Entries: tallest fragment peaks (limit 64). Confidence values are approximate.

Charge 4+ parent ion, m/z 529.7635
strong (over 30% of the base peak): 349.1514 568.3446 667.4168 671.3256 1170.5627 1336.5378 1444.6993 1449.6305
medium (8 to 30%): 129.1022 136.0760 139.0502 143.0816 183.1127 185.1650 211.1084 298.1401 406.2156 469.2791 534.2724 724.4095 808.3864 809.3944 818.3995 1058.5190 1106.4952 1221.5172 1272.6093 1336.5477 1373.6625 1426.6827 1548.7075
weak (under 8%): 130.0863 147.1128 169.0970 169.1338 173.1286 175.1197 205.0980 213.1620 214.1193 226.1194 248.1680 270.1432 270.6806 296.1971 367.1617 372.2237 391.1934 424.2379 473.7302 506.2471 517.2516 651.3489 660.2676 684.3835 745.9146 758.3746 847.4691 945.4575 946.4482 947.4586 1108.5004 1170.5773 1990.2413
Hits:
1) SGKPVVVIDDC[Carbamidomethyl]QFHQC[Carbamidomethyl]VK (near certain, 99%)
Modifications: carbamidomethylation on C11 and carbamidomethylation on C16; Error: +0.4 ppm; Backbone bonds with an ion: 12 of 17; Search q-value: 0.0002; Protein: AP-2 complex subunit mu (LOC118268893, A0A2H1WBL6); Position in protein: 241-258; Observed mass: 2115.025 Da; Order taken from the database: S1-V5, C16-V17
What each peak is: y1-H2O (129.1022) | y1-NH3 (130.0863) | y1 (147.1128) | internal VI-CO (185.1650) | internal VI (213.1620) | internal PVV (296.1971) | y3 (406.2156) | b5 (469.2791) | y7++ (473.7302) | y4-NH3 (517.2516) | y4 (534.2724) | b6 (568.3446) | y10-NH3++ (660.2676) | b7 (667.4168) | y5 (671.3256) | y6 (818.3995) | y7 (946.4482) | precursor++ (1058.5190) | y8 (1106.4952) | b11 (1170.5773) | y9 (1221.5172) | y10 (1336.5378) | y11 (1449.6305) | y12 (1548.7075)

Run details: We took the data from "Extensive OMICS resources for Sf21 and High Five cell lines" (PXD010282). Species in the dataset: Spodoptera frugiperda and Trichoplusia ni. Sample conditions: strain: High Five; material: cells; extract: tryptic peptides, high pH reversed-phase prefractionated; method: MaxQuant Andromeda peak list, HCD FTMS. Proteins were subjected to digestion with trypsin. Processing: isotope clusters collapsed and converted to charge 1; other peaks left as measured.